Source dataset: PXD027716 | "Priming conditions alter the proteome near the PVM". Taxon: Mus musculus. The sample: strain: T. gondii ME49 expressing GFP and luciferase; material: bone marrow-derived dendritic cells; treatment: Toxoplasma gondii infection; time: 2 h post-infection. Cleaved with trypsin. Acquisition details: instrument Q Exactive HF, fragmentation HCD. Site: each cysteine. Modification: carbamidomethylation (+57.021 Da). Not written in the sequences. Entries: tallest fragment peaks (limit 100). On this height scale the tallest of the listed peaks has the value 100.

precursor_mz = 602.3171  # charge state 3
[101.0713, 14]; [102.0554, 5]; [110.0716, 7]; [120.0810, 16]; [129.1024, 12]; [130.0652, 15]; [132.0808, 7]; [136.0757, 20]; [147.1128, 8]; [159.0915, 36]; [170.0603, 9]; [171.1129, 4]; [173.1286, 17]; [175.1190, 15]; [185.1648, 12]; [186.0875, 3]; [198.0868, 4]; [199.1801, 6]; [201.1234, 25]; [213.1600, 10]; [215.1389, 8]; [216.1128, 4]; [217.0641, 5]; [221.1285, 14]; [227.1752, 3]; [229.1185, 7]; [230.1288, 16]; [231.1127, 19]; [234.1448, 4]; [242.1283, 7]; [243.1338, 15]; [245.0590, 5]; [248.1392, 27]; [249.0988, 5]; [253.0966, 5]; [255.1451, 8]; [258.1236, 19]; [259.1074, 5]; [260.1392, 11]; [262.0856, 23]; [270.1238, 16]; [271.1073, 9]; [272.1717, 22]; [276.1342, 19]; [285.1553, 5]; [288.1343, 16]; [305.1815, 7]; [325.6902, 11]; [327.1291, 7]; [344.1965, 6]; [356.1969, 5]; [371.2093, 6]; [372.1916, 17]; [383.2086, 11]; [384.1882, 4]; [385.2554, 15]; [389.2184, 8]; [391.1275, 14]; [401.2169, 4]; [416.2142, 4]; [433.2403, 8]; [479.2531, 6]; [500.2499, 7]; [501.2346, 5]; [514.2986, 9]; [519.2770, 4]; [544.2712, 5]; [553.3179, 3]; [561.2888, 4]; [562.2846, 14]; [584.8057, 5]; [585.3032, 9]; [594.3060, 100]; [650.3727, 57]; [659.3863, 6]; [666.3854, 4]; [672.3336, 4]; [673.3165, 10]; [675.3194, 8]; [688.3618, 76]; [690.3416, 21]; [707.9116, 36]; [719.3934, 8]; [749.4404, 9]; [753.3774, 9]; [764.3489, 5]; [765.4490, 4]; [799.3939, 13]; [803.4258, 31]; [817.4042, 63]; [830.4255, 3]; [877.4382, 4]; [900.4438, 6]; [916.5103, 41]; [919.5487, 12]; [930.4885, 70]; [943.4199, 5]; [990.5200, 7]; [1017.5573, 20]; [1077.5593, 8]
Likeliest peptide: M(ox)NEPPTSLGLVPHQIR
Certainty: probable, 90%
Runners-up: none close
Calculated monoisotopic mass: 1803.9302 Da
Mass error: -0.4 ppm
Intensity explained: 17%
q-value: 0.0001
Protein: Ubiquitin-like modifier-activating enzyme ATG7 (Atg7, Q9D906)
Location: 607-622
Protein's organism: Mus musculus
Fragment ions:
ion	m/z
y5	650.3727
y13++	707.9116
b2	262.0856
y1	175.1190
imm(Q)	101.0713
b3	391.1275
y8	919.5487
y5++	325.6902
y6	749.4404
b3-CH4SO	327.1291
imm(H)	110.0716
y12++	659.3863
b2-NH3	245.0590
b9	943.4199
imm(E)	102.0554
b2-CH4SO	198.0868
y4	553.3179
Apparently also in the isolation window: QFLESSELPR (2+), giving y2 272.1717, b2 276.1342, y3 385.2554, b3 389.2184, y4 514.2986, y6 688.3618, y7 817.4042, y8 930.4885, y9 1077.5593